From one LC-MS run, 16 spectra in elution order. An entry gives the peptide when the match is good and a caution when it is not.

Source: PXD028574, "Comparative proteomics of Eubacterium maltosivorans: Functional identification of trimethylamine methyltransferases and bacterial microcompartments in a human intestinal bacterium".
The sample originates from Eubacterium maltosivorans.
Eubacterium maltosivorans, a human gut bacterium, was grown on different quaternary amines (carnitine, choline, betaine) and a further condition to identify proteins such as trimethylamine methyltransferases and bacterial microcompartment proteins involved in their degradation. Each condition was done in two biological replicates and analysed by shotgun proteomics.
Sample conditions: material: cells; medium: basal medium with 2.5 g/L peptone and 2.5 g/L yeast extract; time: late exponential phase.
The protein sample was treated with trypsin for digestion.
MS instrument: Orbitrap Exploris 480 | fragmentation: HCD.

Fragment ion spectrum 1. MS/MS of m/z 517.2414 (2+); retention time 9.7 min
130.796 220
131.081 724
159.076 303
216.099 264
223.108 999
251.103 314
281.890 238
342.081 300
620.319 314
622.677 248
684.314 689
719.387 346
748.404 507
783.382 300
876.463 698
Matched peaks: 684.314 [y5], 783.382 [y6], 251.103 [b2], 620.319 [y5-CH4SO], 719.387 [y6-CH4SO], 223.108 [a2]
Matches:
1. SYVYQAM(+15.99)R (strong)
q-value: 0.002

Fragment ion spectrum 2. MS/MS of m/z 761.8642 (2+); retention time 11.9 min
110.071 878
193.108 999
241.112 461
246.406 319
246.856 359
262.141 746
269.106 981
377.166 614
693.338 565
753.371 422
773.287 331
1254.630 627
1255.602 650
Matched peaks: 262.141 [y2], 377.166 [y3], 1254.630 [y11], 693.338 [y12++], 269.106 [b2], 241.112 [a2], 110.071 [Imm-H]
Matches:
1. HMGTDYKVTIDDK (strong)
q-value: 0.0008

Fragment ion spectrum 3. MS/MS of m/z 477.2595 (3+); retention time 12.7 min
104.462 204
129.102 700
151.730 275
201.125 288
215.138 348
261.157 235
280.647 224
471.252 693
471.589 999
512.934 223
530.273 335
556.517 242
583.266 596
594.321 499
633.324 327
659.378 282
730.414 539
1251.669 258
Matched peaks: 261.157 [y2], 659.378 [y5], 730.414 [y6], 530.273 [y9++], 594.321 [y10++], 129.102 [y1-H2O], 583.266 [b5-H2O], 633.324 [b11-H2O++], 215.138 [a2], 471.252 [precursor-H2O+++], 471.589 [precursor-NH3+++]
Matches:
1. ELKDDVAERLNK (strong)
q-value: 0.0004

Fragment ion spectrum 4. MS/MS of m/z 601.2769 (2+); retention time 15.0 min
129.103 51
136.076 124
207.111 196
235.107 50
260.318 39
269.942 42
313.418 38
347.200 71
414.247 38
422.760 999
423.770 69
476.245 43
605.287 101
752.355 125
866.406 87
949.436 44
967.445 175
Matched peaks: 347.200 [y3], 476.245 [y4], 605.287 [y5], 752.355 [y6], 967.445 [y8], 235.107 [b2], 949.436 [y8-H2O], 207.111 [a2], 136.076 [Imm-Y]
Matches:
1. AYTNFEEATR (very strong)
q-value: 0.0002

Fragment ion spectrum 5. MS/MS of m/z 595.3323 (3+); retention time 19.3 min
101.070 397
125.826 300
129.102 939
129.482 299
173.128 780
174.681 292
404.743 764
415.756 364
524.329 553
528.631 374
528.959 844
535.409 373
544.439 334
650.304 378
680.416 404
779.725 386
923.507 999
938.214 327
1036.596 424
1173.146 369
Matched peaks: 524.329 [y4], 680.416 [y6], 404.743 [y8++], 923.507 [y9], 1036.596 [y10], 173.128 [a2], 101.070 [Imm-Q]
Matches:
1. TVKGQYAIDGAGVHLVR (strong)
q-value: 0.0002

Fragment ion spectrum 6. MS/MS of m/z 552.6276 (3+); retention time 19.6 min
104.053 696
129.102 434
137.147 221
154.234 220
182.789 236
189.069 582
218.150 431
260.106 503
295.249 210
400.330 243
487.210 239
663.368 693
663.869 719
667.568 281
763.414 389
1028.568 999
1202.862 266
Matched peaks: 218.150 [y2], 1028.568 [y9], 663.368 [y12++], 189.069 [b2], 260.106 [b3], 129.102 [y1-H2O], 104.053 [Imm-M], 663.869 [y12++ 13C]
Matches:
1. MGAAPSIPLKEEVDAK (strong)
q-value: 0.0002

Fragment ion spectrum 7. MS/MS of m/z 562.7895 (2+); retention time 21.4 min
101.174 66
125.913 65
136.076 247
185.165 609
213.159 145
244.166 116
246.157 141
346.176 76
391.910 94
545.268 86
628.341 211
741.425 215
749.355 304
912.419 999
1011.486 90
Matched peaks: 749.355 [y6], 912.419 [y7], 1011.486 [y8], 213.159 [b2], 185.165 [a2], 136.076 [Imm-Y]
Matches:
1. LVYGTWETR (strong)
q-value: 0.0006

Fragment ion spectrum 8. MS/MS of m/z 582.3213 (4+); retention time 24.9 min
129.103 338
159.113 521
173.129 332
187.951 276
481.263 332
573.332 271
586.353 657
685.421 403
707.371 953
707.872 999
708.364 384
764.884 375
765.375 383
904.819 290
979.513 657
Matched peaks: 707.371 [y12++], 764.884 [y13++], 586.353 [b6], 685.421 [b7], 129.103 [y1-H2O], 707.872 [y12++ 13C]
Matches:
1. KATATIVIDPNDEQVVTDRLK (weak)

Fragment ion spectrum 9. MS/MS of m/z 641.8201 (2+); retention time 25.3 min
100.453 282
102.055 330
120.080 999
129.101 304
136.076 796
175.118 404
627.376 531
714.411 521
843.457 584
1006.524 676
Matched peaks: 175.118 [y1], 627.376 [y5], 714.411 [y6], 843.457 [y7], 1006.524 [y8], 102.055 [a1], 120.080 [Imm-F], 136.076 [Imm-Y]
Matches:
1. EFYESPLIER (very strong)
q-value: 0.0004

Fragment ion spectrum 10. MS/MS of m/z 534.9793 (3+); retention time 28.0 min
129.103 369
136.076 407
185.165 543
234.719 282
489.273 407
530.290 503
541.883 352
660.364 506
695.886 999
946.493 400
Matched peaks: 489.273 [y4], 946.493 [y8], 530.290 [y9++], 660.364 [y11++], 695.886 [y12++], 185.165 [a2]
Matches:
1. VLAFLLKDDVEKGR (strong)
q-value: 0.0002

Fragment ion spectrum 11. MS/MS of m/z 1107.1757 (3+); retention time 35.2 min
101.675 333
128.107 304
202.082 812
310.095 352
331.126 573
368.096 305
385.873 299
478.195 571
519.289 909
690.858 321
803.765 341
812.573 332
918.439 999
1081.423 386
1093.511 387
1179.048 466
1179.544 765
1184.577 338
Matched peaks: 519.289 [y5], 918.439 [y17++], 1179.048 [y22++], 202.082 [b2], 331.126 [b3], 478.195 [b4], 1179.544 [y22++ 13C]
Matches:
1. NSEFLSADVTAAYDPNFSGTHDLYNAPFAGK (weak)

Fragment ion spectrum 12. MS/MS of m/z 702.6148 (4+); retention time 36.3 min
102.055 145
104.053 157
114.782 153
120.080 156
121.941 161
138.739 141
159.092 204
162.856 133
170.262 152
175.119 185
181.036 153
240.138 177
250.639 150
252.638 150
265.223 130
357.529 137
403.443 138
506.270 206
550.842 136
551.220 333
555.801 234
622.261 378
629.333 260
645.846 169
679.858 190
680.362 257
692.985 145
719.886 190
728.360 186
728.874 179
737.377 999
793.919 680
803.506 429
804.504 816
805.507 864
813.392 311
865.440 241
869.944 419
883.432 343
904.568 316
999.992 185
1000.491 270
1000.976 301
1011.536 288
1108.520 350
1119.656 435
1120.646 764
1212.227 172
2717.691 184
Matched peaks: 175.119 [y1], 883.432 [y7], 1011.536 [y8], 506.270 [y8++], 555.801 [y9++], 629.333 [y10++], 679.858 [y11++], 737.377 [y12++], 793.919 [y13++], 865.440 [b8], 1108.520 [b10], 680.362 [b18+++], 728.360 [y12-H2O++], 728.874 [y12-NH3++], 102.055 [Imm-E], 120.080 [Imm-F]
Matches:
1. VLAHLSEDENLIDTFVKNQDIHTR (strong)
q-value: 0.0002

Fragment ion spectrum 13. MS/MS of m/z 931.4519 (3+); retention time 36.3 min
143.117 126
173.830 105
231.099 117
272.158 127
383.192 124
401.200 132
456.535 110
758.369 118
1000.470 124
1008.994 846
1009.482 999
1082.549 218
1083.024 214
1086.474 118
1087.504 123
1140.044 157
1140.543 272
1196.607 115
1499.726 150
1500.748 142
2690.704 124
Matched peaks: 1086.474 [y9], 1499.726 [y14], 1008.994 [y19++], 1140.044 [y21++], 272.158 [b3], 401.200 [b4], 1000.470 [y19-NH3++], 383.192 [b4-H2O], 758.369 [b7-H2O], 143.117 [a2], 231.099 [int TE], 1140.543 [y21++ 13C]
Matches:
1. GLTEIDFPGYSIGGLSVGESKDTMYR (weak)

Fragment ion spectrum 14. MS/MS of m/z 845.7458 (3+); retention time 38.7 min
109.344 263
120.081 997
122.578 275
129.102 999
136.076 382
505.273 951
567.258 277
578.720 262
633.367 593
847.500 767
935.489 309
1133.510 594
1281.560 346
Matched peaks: 505.273 [y4], 633.367 [y5], 847.500 [y7], 1133.510 [b10], 567.258 [b10++], 129.102 [y1-H2O], 120.081 [Imm-F], 136.076 [Imm-Y]
Matches:
1. KVDFEDNLGDFMNYTLKPNFK (weak)

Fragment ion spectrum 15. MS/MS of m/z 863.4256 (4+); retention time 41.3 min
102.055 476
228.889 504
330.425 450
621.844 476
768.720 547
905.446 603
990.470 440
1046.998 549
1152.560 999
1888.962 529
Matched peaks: 990.470 [y17++], 1046.998 [y18++], 1152.560 [y20++], 768.720 [y20+++], 905.446 [b8], 102.055 [Imm-E]
Matches:
1. QAQIYATEIEPNLEDGNYLAFAHGFNIHFK (weak)

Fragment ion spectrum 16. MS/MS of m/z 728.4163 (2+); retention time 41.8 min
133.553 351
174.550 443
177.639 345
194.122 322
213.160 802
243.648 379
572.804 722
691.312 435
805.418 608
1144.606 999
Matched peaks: 805.418 [y7], 1144.606 [y10], 572.804 [y10++], 213.160 [b2]
Matches:
1. LVVPEIGSLIEMR (strong)
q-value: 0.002